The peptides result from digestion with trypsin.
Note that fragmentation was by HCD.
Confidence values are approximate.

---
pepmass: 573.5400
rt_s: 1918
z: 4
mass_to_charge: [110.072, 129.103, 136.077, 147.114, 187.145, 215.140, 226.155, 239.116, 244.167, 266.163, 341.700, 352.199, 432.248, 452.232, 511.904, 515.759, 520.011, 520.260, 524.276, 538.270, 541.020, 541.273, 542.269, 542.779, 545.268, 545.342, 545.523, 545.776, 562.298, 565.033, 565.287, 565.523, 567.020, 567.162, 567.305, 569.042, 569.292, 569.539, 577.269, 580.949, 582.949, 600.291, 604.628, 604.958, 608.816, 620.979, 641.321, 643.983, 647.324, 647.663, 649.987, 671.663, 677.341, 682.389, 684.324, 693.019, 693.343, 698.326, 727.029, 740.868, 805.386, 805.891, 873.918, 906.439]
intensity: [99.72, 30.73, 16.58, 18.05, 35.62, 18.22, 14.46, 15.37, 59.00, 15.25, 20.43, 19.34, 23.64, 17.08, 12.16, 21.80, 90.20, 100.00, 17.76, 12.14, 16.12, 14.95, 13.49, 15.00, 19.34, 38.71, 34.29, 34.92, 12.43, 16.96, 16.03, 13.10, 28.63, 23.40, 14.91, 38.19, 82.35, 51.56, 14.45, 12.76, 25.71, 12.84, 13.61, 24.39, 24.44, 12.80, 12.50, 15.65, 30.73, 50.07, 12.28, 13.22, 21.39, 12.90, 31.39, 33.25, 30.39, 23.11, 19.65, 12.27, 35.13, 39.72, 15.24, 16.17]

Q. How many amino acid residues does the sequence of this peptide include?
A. It contains 20 residues.

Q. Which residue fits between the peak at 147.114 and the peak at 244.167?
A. Delta = 97.053; match: proline (P) (residue mass 97.053).

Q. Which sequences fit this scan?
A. LTHKASENGHYELEHLSTPK
Reliability: fairly confident, 90%
Other candidates: none in contention

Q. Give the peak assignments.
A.
  147.114 y1
  244.167 y2
  432.248 y4
  682.389 y6
  341.700 y6^2+
  608.816 y10^2+
  677.341 y11^2+
  580.949 y15^3+
  906.439 y16^2+
  604.628 y16^3+
  647.324 y17^3+
  693.019 y18^3+
  520.011 y18^4+
  215.140 b2
  352.199 b3
  538.270 b10^2+
  684.324 b12^2+
  740.868 b13^2+
  805.386 b14^2+
  873.918 b15^2+
  582.949 b15^3+
  129.103 y1-H2O
  226.155 y2-H2O
  187.145 a2
  569.042 p-H2O^4+
  569.292 p-NH3^4+
  239.116 internal TH
  266.163 internal HK
  110.072 immonium H
  136.077 immonium Y
  520.260 y18^4+ isotope
  569.539 p-NH3^4+ isotope
  604.958 y16^3+ isotope
  647.663 y17^3+ isotope
  805.891 b14^2+ isotope